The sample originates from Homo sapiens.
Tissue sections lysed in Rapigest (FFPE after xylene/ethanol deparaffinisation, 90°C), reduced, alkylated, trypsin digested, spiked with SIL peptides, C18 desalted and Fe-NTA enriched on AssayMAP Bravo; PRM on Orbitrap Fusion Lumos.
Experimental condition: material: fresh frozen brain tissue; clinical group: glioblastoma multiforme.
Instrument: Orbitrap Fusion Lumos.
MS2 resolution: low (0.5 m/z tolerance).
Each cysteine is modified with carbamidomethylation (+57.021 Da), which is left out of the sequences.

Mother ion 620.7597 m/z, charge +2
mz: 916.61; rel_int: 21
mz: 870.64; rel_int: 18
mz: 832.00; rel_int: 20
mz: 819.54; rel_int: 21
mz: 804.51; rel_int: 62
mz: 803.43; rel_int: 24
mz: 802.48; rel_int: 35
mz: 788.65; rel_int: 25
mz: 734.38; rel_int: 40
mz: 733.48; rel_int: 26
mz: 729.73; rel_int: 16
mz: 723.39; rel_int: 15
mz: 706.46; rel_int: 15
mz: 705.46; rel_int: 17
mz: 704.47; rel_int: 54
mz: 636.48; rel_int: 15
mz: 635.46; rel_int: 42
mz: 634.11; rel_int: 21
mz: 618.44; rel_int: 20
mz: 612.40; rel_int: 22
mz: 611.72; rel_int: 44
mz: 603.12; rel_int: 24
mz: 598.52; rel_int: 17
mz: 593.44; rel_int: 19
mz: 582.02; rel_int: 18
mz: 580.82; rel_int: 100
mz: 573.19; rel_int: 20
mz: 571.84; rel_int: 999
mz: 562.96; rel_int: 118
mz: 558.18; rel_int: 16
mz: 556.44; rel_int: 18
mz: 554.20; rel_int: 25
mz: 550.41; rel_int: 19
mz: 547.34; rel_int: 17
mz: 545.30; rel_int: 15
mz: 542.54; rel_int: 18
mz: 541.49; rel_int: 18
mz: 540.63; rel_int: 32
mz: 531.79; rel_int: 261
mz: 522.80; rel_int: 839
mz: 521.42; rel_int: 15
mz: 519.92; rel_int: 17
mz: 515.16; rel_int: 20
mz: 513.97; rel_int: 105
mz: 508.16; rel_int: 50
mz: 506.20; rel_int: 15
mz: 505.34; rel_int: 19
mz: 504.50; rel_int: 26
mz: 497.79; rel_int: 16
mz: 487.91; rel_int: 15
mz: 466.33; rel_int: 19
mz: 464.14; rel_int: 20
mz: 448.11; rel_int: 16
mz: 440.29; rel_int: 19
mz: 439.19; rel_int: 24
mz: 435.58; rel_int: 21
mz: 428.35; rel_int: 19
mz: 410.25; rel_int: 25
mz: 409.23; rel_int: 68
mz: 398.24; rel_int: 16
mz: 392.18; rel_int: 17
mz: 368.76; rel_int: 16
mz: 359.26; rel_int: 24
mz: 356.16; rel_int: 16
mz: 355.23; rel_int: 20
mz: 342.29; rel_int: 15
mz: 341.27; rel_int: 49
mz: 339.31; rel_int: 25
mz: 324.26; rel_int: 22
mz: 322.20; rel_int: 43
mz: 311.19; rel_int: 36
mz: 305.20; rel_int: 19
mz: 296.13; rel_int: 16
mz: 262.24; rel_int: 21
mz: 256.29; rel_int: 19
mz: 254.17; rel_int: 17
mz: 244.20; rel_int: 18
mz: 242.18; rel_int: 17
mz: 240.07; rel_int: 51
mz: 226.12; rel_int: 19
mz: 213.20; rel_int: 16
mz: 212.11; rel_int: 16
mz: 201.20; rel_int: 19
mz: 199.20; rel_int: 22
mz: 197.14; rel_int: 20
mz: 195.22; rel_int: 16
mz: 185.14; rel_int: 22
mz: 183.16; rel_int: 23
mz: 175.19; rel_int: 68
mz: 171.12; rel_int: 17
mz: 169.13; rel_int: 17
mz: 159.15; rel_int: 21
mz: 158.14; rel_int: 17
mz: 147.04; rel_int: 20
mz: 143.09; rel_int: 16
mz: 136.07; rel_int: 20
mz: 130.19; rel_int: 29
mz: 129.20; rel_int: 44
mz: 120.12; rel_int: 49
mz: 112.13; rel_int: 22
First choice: RS[+79.9663]DS[+79.9663]LLSFR - confident
Modified residues: phosphorylation on S2 and phosphorylation on S4
Chemical formula: C46H79N15O21P2
Calculated mass: 1239.5050 Da
Intensity explained: 36%
Backbone bonds with an ion: 6 of 8
Protein match: Cdc42 effector protein 1 (CDC42EP1, Q00587)
Position in protein: 189-197
Taxon: Homo sapiens
Observed mass: 1239.505 Da
Order taken from the database: R1-S2
What each peak is: immonium F at 120.12; a1 at 129.20; y1 at 175.19; b5-H3PO4++ at 311.19; y2 at 322.20; b2 at 324.26; b3-H3PO4 at 341.27; y3 at 409.23; b3 at 439.19; b4-H3PO4 at 508.16; parent-H3PO4++ at 571.84; y5 at 635.46; y5 isotope at 636.48; y6-H3PO4 at 704.47; y6-H3PO4 isotope at 705.46; b6-H3PO4 at 734.38; y6 at 802.48; y6 isotope at 803.43; y7-H3PO4 at 819.54